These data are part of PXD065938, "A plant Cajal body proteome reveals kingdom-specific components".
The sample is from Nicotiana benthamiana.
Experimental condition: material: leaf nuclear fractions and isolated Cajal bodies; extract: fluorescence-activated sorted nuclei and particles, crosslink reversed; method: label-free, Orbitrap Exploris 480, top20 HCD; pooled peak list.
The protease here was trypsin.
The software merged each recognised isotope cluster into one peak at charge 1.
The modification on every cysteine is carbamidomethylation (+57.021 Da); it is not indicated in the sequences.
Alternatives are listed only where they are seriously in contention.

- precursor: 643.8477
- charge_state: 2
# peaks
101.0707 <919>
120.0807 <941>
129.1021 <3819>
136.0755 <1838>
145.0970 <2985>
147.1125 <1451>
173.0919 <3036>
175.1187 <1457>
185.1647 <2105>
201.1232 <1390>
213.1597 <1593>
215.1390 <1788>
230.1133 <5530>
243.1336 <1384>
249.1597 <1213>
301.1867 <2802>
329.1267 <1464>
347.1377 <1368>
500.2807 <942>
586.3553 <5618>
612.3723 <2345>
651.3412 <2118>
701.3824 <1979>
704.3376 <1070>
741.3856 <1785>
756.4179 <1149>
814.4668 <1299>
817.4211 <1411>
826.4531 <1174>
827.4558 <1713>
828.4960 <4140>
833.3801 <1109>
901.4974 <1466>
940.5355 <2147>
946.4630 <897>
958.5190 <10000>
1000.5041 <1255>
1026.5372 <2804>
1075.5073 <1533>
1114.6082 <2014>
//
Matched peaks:
129.1021 y1-H2O+
145.0970 a2+
147.1125 y1+
173.0919 b2+
201.1232 y2-NH3+
230.1133 b3+
586.3553 y6+
701.3824 y7+
814.4668 y8+
901.4974 y9+
958.5190 y10+
1114.6082 y12+
Peptide call: TAGVGSLDPSIAAK (90%)
Mods: none | Chemical formula: C55H95N15O20 | Theoretical neutral mass: 1285.6878 Da | Backbone bonds with an ion: 8 of 13 | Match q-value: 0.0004